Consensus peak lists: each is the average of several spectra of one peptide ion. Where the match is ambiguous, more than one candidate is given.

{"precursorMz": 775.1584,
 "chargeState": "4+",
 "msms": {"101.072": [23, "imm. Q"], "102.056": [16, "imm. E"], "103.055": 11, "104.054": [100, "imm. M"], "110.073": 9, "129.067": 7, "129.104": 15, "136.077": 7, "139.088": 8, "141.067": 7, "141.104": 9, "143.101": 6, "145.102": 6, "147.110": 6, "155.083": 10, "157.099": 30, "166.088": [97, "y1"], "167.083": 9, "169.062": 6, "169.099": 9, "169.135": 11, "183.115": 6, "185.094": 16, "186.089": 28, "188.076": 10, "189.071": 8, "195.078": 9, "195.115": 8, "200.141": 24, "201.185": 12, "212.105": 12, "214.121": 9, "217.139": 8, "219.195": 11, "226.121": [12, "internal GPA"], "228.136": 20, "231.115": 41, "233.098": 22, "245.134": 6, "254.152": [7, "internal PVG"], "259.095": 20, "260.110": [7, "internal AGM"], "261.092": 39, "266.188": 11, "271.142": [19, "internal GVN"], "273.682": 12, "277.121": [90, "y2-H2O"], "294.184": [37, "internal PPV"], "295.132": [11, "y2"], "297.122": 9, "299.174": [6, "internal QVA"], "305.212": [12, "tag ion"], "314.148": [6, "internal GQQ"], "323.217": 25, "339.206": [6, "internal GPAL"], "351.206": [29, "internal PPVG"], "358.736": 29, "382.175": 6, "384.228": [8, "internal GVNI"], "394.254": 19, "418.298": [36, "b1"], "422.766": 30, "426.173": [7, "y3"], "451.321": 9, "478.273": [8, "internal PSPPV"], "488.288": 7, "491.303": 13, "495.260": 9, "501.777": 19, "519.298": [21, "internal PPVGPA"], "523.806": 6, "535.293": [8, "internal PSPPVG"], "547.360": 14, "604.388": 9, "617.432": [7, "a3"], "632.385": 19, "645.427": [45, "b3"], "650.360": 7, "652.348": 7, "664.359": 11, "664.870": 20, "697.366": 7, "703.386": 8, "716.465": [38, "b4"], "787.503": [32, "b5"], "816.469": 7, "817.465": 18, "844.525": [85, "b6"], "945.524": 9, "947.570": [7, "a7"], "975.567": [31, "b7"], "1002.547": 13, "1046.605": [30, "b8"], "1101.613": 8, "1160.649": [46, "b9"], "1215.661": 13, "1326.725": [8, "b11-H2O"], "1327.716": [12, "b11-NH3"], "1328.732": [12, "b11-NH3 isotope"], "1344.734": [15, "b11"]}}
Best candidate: (itraq8)-LQVAAGMANPSPPVGPALGQQGVNIMEF (prob. 0.90)
Chemical formula: C130[13C]7H221N36[15N]O40S2 | Theoretical neutral mass: 3096.6043 Da | Cleavages seen: 12 of 27 | Protein's organism: Escherichia coli | Order taken from the database: Q2-V3, P10-S11, P12-I25

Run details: The specimen is from Escherichia coli. Fragmentation method: HCD.